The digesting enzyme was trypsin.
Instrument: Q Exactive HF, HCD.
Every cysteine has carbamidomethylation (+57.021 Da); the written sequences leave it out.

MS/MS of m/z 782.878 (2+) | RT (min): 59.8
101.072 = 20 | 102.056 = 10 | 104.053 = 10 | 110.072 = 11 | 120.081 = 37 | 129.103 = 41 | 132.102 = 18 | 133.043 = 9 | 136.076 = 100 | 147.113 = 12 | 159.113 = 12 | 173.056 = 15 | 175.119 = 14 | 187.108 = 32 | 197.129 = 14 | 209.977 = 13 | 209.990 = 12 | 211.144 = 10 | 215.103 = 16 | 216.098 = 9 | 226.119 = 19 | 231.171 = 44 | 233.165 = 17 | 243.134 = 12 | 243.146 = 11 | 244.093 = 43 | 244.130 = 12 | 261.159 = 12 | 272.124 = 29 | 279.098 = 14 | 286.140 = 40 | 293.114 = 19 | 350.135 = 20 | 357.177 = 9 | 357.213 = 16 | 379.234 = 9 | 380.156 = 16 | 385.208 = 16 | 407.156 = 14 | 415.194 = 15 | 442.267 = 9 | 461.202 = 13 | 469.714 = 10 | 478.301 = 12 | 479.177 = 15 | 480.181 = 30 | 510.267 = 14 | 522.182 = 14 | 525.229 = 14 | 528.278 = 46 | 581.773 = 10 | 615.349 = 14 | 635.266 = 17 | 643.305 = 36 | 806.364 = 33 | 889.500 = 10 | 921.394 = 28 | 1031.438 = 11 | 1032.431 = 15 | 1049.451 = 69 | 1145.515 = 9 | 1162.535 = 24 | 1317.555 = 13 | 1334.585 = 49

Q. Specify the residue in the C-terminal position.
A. Leucine or isoleucine (L/I).

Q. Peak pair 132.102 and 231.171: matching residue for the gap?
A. The interval measures 99.069 and matches valine (V), residue mass 99.068.

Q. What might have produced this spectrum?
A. GDNKIDYDQIGDVL
Confidence: confident, 99%

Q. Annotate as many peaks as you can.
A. {"imm(Y)": 136.076, "b9": 1049.451, "b12": 1334.585, "b5": 528.278, "y2": 231.171, "internal-DQ": 244.093, "internal-IGD": 286.140, "b6": 643.305, "b7": 806.364, "internal-DV-CO": 187.108, "internal-GDV": 272.124, "b8": 921.394, "b10": 1162.535, "imm(Q)": 101.072, "y1": 132.102, "internal-DV": 215.103, "internal-KID": 357.213, "y4-H2O": 385.208, "b2": 173.056, "b4": 415.194, "b9-NH3": 1032.431, "internal-YDQ": 407.156, "internal-DYDQ": 522.182, "internal-DY": 279.098, "b9^2+": 525.229, "b5-H2O": 510.267, "b8^2+": 461.202, "b12-NH3": 1317.555, "b9-H2O": 1031.438, "internal-NK": 243.146, "b10^2+": 581.773, "b10-NH3": 1145.515, "internal-DQ-CO": 216.098, "internal-DQI": 357.177}